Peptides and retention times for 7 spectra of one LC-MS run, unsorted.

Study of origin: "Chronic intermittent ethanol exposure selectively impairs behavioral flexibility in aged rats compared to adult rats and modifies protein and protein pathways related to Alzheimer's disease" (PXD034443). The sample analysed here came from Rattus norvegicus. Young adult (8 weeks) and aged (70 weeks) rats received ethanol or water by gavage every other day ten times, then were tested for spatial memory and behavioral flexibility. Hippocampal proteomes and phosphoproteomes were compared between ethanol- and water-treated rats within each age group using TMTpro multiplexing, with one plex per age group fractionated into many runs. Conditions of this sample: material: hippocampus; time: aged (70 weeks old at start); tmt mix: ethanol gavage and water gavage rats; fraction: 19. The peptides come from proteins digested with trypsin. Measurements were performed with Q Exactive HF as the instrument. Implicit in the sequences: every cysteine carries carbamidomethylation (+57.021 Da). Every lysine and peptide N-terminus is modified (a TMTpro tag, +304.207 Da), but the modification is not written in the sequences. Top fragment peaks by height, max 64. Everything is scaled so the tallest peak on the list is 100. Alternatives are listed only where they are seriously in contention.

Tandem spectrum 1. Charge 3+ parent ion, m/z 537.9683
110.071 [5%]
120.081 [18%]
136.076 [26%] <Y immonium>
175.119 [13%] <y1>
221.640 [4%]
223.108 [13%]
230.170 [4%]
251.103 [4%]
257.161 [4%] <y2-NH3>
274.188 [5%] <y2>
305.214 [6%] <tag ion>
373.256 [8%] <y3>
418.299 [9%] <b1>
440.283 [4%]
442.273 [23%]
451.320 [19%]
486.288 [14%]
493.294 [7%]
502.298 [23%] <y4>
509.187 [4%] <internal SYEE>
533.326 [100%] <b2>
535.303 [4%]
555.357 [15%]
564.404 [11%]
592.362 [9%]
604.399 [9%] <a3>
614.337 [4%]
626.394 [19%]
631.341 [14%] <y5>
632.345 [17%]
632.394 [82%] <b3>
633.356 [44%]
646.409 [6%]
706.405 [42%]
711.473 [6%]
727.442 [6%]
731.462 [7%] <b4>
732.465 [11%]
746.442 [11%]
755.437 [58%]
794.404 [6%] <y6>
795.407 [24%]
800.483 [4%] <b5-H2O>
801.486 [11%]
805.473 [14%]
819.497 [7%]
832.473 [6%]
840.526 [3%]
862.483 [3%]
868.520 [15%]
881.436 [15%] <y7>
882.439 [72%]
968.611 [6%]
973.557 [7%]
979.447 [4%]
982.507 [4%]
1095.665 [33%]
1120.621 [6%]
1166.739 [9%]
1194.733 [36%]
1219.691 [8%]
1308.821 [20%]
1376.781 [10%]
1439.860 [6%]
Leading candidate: LDVVSYEEVVR, firm, 99%
tR = 75.2 min

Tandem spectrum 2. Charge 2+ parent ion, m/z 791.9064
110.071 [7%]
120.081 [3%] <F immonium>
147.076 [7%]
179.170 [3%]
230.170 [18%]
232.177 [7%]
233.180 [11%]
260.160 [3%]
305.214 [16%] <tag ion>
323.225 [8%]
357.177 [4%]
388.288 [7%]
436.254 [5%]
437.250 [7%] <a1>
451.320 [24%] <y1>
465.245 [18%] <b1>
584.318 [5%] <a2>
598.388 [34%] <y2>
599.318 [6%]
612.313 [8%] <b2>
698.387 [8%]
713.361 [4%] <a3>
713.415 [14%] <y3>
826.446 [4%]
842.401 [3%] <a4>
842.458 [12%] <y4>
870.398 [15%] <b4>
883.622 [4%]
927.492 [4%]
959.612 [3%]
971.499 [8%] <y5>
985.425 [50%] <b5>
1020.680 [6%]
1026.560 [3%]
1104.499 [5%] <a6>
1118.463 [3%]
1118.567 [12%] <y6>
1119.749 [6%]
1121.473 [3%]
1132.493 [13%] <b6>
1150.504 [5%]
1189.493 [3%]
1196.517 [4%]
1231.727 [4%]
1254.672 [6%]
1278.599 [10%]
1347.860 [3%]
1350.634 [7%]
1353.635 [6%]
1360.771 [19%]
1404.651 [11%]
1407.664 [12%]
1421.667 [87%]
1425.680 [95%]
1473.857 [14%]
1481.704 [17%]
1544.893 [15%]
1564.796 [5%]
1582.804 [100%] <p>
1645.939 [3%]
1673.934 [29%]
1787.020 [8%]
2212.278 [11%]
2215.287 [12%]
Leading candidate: CFEEDFK, firm, 99%
tR = 60.0 min

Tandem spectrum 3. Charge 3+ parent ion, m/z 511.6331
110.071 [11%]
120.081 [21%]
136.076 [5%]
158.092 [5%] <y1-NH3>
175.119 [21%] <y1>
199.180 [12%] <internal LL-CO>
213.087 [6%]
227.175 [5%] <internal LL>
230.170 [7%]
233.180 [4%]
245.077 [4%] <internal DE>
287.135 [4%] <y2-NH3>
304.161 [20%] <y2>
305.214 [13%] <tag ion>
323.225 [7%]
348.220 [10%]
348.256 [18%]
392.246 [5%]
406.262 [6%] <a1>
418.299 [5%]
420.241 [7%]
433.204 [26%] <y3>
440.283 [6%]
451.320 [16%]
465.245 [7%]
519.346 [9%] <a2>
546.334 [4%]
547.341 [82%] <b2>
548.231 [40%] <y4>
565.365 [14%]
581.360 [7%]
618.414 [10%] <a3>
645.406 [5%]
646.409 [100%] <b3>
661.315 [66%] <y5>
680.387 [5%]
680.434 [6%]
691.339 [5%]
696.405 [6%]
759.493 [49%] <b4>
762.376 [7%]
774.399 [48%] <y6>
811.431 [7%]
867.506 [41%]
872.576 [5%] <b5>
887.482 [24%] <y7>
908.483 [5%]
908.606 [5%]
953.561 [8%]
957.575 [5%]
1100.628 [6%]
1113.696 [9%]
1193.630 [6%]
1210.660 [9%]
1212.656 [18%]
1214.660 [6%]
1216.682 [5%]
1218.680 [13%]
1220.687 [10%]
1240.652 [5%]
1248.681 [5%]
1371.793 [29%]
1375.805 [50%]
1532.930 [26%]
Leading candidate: ELVLLLDEER, firm, 98%
tR = 86.9 min

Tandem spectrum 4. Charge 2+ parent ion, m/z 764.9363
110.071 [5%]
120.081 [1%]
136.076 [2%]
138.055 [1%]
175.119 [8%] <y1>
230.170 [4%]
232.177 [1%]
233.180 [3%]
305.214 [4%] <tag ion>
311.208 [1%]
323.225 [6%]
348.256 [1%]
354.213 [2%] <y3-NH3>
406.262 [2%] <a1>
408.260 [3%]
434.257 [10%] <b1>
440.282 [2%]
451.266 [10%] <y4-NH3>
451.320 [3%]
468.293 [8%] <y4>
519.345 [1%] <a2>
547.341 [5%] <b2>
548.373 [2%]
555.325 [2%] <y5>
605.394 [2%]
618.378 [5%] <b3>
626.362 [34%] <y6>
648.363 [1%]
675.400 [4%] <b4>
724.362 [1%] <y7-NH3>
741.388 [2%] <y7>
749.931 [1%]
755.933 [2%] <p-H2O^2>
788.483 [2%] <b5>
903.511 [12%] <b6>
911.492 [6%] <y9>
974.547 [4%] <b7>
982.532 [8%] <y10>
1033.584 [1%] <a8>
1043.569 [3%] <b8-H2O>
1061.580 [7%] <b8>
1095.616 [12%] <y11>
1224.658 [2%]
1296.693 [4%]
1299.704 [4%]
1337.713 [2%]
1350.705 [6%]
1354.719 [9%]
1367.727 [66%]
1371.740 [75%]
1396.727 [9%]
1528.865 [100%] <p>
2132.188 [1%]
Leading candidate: EIAGLDASPPVR, firm, 99%
tR = 59.7 min

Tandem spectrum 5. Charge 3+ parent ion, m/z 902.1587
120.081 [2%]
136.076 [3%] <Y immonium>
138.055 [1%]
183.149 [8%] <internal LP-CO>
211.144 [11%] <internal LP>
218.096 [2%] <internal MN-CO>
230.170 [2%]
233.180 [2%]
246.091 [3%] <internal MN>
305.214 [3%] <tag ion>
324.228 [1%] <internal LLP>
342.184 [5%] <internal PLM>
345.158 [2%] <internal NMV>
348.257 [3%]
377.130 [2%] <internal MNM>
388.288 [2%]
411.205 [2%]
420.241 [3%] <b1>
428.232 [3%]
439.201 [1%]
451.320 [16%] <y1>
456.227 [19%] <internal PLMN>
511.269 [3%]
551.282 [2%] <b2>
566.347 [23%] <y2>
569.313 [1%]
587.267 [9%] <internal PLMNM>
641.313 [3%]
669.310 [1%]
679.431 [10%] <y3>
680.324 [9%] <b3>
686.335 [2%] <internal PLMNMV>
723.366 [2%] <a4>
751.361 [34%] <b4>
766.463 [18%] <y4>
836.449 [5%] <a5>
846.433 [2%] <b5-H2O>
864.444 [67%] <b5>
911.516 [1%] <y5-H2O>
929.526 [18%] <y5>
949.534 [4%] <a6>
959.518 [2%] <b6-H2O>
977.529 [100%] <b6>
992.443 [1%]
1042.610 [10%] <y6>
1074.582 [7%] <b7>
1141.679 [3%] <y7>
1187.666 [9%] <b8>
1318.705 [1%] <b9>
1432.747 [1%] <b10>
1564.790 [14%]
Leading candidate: DMEALLPLMNMVIYSIDK, firm, 99%
tR = 107.2 min

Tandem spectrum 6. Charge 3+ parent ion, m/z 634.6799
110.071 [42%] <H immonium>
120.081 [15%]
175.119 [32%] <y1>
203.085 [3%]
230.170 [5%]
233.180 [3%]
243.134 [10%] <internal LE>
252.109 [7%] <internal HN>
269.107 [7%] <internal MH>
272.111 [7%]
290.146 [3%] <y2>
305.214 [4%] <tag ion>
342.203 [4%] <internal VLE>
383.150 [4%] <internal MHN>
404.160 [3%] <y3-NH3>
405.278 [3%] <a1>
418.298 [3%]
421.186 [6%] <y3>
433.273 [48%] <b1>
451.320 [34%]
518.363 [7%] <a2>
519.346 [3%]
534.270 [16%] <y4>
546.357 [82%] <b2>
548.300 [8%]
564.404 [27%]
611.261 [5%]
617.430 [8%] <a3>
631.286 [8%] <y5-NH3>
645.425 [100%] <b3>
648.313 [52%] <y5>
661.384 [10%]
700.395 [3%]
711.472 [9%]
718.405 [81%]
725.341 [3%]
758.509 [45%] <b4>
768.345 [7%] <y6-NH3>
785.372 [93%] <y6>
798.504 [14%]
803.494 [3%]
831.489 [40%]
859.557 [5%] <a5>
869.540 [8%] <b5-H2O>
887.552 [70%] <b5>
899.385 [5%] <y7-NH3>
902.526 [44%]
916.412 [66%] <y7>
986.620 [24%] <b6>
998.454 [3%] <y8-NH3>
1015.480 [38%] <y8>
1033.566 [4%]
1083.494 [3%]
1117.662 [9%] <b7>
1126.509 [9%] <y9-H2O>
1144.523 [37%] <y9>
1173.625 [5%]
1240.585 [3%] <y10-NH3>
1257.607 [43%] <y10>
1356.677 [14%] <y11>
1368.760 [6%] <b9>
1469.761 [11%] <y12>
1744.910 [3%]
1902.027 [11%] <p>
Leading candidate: QLVLEVMHNLMDR, firm, 99%
tR = 95.1 min

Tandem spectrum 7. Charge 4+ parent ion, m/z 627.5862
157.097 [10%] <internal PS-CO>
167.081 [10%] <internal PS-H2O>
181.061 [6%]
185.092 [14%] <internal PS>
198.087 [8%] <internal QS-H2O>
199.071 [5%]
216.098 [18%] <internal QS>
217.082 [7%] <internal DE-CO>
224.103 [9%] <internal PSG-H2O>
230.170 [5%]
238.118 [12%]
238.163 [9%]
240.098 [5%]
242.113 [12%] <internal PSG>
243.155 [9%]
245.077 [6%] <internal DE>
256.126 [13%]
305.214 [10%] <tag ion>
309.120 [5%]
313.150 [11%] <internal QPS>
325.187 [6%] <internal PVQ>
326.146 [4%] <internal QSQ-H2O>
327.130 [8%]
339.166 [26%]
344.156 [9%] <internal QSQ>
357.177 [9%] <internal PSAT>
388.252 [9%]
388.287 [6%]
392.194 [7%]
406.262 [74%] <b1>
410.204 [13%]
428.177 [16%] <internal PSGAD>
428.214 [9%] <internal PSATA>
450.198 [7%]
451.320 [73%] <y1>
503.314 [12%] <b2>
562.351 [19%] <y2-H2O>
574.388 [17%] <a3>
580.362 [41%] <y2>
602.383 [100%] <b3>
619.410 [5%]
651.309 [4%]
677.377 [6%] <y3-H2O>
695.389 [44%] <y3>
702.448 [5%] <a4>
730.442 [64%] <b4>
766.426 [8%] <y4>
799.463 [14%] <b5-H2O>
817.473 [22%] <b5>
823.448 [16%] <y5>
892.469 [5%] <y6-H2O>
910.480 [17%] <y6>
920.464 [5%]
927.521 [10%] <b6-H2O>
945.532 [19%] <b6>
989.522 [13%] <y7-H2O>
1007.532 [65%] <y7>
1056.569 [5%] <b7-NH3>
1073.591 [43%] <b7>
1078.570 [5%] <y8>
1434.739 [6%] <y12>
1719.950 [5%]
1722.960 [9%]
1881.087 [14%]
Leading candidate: TPVQSQQPSATAPSGADEK, firm, 99%
tR = 40.1 min